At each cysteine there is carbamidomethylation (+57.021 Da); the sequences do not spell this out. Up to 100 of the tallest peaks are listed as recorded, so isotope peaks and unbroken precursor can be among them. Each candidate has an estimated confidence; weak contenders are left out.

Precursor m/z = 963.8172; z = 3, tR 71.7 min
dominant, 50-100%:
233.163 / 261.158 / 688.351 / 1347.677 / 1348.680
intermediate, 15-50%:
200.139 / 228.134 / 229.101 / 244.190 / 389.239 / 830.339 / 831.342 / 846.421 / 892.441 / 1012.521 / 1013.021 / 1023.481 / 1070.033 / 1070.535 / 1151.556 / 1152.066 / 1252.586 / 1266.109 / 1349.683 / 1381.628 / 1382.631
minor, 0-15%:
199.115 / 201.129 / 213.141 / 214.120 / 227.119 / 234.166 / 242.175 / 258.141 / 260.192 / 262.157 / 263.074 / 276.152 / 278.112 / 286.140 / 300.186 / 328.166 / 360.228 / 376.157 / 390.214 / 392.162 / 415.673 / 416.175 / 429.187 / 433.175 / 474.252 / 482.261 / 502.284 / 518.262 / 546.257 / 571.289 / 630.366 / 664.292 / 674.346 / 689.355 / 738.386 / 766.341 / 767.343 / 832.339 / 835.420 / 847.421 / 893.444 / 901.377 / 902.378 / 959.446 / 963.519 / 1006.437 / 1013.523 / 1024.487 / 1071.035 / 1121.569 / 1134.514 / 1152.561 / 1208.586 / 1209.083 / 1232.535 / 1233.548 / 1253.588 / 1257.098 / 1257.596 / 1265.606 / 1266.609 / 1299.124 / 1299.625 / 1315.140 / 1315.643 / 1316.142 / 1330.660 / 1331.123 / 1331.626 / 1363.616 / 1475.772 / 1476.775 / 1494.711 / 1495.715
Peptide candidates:
1. FLVNNYN[+0.9840]GTYNLKPEFQSEGAILEK, 0.95
Molecular formula: C132H197N31O42
Error: +2.3 ppm
Explained intensity: 55%
Protein's organism: Entamoeba histolytica
Precursor neutral mass: 2888.430 Da
Order taken from the database: F1-L2, G8-L12, P14-E15, F16-I22, E24-K25
Fragment assignments:
- int(NL-CO), 200.139
- int(VN), 214.120
- int(NL), 228.134
- a2, 233.163
- a2 M+1, 234.166
- y2-H2O, 258.141
- b2, 261.158
- y2, 276.152
- int(NY), 278.112
- b3, 360.228
- y3, 389.239
- b5-NH3, 571.289
- y12²⁺, 674.346
- y13²⁺, 738.386
- y18²⁺, 1012.521
- y18²⁺ M+1, 1013.021
- y18²⁺ M+2, 1013.523
- y19²⁺, 1070.033
- y19²⁺ M+1, 1070.535
- y19²⁺ M+2, 1071.035
- y10, 1121.569
- y20²⁺, 1151.556
- y20²⁺ M+1, 1152.066
- y20²⁺ M+2, 1152.561
- y21²⁺, 1208.586
- y21²⁺ M+1, 1209.083
- y22-NH3²⁺, 1257.098
- y22-NH3²⁺ M+1, 1257.596
- y22²⁺, 1265.606
- y22²⁺ M+1, 1266.109
- y22²⁺ M+2, 1266.609
- b23-NH3²⁺, 1299.124
- b23-NH3²⁺ M+1, 1299.625
- y23²⁺, 1315.140
- y23²⁺ M+1, 1315.643
- y23²⁺ M+2, 1316.142
- y12-NH3, 1330.660
- y12, 1347.677
- y12 M+1, 1348.680
- y12 M+2, 1349.683
- y13, 1475.772
- y13 M+1, 1476.775

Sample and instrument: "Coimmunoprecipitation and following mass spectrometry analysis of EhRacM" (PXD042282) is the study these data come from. Species of origin: Entamoeba histolytica HM-1:IMSS. Conditions of this sample: strain: HM-1:IMSS; material: trophozoites; genotype: empty vector (pEhEx-HA mock); treatment: DSP crosslinking; medium: BIS medium; extract: anti-HA co-immunoprecipitation eluate. The protein sample was treated with trypsin for digestion. What were the spectra measured on? Orbitrap Fusion Lumos.